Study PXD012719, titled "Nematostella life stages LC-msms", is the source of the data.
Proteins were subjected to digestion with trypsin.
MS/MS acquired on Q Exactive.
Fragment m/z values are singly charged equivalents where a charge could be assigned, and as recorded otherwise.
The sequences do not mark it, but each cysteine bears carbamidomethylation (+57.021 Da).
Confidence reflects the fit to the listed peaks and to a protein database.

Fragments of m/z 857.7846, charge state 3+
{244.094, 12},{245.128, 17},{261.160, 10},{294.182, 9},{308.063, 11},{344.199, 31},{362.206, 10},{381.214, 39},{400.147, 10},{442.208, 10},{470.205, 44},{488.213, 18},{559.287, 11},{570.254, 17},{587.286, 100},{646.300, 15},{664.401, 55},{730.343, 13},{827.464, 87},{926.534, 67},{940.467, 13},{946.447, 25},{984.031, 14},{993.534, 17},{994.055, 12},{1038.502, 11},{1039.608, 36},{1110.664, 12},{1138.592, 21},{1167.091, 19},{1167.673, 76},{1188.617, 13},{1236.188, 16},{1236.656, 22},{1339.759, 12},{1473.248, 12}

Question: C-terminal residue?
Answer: Lysine, written K.

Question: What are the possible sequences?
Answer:
1. ENPFVPIGCFATAGALVYGLLSFK (firm, 99%)

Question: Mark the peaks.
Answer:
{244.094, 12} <b_2>,{245.128, 17} <int. PF>,{261.160, 10} <unknown>,{294.182, 9} <y_2>,{308.063, 11} <unknown>,{344.199, 31} <int. PFV>,{362.206, 10} <unknown>,{381.214, 39} <y_3>,{400.147, 10} <unknown>,{442.208, 10} <unknown>,{470.205, 44} <b_4-H2O>,{488.213, 18} <b_4>,{559.287, 11} <a_5>,{570.254, 17} <b_5-NH3>,{587.286, 100} <b_5>,{646.300, 15} <int. PIGCFA>,{664.401, 55} <y_6>,{730.343, 13} <unknown>,{827.464, 87} <y_7>,{926.534, 67} <y_8>,{940.467, 13} <unknown>,{946.447, 25} <unknown>,{984.031, 14} <y_19-H2O(2+)>,{993.534, 17} <unknown>,{994.055, 12} <unknown>,{1038.502, 11} <unknown>,{1039.608, 36} <y_9>,{1110.664, 12} <y_10>,{1138.592, 21} <unknown>,{1167.091, 19} <unknown>,{1167.673, 76} <y_11>,{1188.617, 13} <unknown>,{1236.188, 16} <unknown>,{1236.656, 22} <unknown>,{1339.759, 12} <y_13>,{1473.248, 12} <unknown>

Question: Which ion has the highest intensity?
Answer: m/z 587.286, ion b_5, the first 5 residues (ENPFV), charge 1+.

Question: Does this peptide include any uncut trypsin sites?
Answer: Zero.

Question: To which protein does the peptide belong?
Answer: HIG1 domain-containing protein (NEMVEDRAFT_v1g184188, A7S0L4), residues 35 to 58.

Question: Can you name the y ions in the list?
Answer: y2, y3, y6, y7, y8, y9, y10, y11 and y13.